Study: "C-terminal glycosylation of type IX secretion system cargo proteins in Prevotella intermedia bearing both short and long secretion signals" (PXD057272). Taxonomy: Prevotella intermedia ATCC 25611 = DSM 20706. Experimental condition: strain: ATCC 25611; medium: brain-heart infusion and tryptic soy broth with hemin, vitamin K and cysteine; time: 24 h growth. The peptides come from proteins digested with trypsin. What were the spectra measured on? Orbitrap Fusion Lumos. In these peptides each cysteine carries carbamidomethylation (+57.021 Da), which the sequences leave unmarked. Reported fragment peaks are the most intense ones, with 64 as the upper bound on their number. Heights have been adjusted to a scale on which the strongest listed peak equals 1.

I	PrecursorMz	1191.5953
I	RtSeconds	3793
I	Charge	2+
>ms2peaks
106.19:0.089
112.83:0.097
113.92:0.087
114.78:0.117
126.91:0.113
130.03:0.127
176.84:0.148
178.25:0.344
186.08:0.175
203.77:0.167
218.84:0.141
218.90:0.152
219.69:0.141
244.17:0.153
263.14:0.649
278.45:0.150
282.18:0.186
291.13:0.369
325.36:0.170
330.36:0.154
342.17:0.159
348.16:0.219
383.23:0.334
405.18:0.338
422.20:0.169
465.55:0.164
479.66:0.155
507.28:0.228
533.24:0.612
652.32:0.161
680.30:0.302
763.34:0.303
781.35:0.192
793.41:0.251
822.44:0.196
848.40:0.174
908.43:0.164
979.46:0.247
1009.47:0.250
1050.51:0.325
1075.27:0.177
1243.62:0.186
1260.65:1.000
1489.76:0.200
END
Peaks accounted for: y13 1260.65; a2 263.14; b5 533.24; b2 291.13; b4 405.18; y11 1050.51; b7-H2O 763.34; b6 680.30; y8 793.41; b9 1009.47; y10 979.46; y5 507.28; b3 348.16; b7 781.35; y13-NH3 1243.62; internal-PLA 282.18; y9 908.43
Ranked matches: {"(+26)-TYGGQFTIDLPLAADANTGTTTK": "very likely"}
Precursor mass error: +0.4 ppm
Matched intensity: 57%
Cleavages seen: 13 of 22
Observed mass: 2381.176 Da
Residues whose order the peaks leave open: T1-Y2, I8-D9, P11-L12, A16-T18, G19-K23